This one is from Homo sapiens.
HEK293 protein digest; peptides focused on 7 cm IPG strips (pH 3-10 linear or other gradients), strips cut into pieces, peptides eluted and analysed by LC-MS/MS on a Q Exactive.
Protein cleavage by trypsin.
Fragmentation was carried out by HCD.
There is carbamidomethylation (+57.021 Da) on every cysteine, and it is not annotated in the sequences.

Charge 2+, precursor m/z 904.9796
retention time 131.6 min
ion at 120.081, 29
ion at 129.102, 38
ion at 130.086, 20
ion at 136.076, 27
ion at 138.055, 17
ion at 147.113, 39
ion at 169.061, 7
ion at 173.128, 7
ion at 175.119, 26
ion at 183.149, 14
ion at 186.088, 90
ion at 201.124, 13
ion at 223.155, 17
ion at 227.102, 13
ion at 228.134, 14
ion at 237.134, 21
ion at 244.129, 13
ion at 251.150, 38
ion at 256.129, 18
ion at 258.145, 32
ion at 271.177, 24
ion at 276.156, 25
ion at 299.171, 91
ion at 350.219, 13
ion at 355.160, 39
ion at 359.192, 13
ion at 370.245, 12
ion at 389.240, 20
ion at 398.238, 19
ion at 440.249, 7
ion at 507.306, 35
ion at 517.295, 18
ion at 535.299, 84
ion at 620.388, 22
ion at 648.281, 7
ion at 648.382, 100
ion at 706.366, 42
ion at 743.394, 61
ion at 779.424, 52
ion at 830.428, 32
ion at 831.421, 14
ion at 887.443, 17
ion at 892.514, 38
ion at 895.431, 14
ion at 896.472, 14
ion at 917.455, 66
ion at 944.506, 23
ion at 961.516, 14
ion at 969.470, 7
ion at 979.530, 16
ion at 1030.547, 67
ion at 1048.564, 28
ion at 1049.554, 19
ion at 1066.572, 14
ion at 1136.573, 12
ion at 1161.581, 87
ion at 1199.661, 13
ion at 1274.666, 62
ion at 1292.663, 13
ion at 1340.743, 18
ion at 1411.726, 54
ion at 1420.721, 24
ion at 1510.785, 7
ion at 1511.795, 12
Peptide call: ANIVHLMLSSPEQIQ[Deamidated]K - 99%
PTMs: deamidation on Q15
Chemical formula: C79H133N21O25S
Calculated monoisotopic mass: 1807.9502 Da
Error: -3.1 ppm
Matched intensity: 84%
Backbone bonds with an ion: 13 of 15
From protein: Exportin-2 (CSE1L, P55060)
Position in protein: 94-109
Protein's organism: Homo sapiens
Fragment assignments: 648.382 = b6; 299.171 = b3; 186.088 = b2; 1161.581 = y10; 535.299 = b5; 1030.547 = y9; 917.455 = y8; 1274.666 = y11; 743.394 = y6; 1411.726 = y12; 779.424 = b7; 706.366 = y12²⁺; 355.160 = internal-PEQ; 147.113 = y1; 892.514 = b8; 251.150 = internal-HL; 129.102 = y1-H2O; 507.306 = a5; 830.428 = y7; 258.145 = y2-H2O; 1048.564 = b10-H2O; 276.156 = y2; 1420.721 = b13; 271.177 = a3; 620.388 = a6; 237.134 = internal-VH; 389.240 = y3; 130.086 = y1-NH3; 398.238 = b4; 1049.554 = b10-NH3; 517.295 = y4; 223.155 = internal-HL-CO; 979.530 = b9; 1066.572 = b10; 896.472 = precursor-NH3²⁺; 228.134 = internal-NI; 227.102 = internal-PE; 201.124 = internal-LS; 1292.663 = b12; 350.219 = internal-IVH; 1511.795 = y13 iso1; 370.245 = a4; 169.061 = b2-NH3; 1510.785 = y13; 173.128 = internal-LS-CO